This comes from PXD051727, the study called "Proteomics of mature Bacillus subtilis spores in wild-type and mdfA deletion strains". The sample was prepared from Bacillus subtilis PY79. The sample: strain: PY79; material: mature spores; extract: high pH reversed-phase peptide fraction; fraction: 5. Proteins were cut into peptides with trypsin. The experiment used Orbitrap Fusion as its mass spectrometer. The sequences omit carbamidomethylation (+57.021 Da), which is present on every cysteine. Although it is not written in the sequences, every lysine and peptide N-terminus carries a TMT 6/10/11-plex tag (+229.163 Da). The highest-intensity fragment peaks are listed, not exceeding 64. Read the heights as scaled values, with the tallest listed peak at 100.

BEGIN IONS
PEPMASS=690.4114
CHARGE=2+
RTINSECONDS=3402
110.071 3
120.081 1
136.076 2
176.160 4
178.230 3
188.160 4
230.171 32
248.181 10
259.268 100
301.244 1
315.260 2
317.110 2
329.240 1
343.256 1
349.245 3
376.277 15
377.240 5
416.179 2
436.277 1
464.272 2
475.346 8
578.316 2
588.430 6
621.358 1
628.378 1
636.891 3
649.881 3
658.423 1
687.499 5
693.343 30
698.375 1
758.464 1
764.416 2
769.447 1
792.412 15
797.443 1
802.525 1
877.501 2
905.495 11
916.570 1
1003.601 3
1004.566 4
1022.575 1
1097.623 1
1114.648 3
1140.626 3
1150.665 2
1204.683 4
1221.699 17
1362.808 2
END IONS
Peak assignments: [(376.28, "y1 +K"), (475.35, "y2 +V"), (588.43, "y3 +I"), (687.50, "y4 +V"), (802.53, "y5 +D"), (916.57, "y6 +N"), (1003.60, "y7 +S"), (377.24, "b1 +F"), (464.27, "b2 +S"), (578.32, "b3 +N"), (693.34, "b4 +D"), (792.41, "b5 +V"), (905.50, "b6 +I"), (1004.57, "b7 +V"), (349.25, "a1"), (436.28, "a2"), (764.42, "a5"), (877.50, "a6"), (317.11, "int. SND"), (416.18, "int. SNDV"), (120.08, "imm F"), (230.17, "whole tag")]
Ranking: {"FSNDVIVK": 0.90}
PTMs: only the fixed ones
Molecular formula: C58[13C]8H108N12[15N]2O17
Theoretical neutral mass: 1378.8226 Da
Share of listed intensity explained: 46%
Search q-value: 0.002
Protein: Uncharacterized protein YxkC (yxkC, P94356)
Taxon: Bacillus subtilis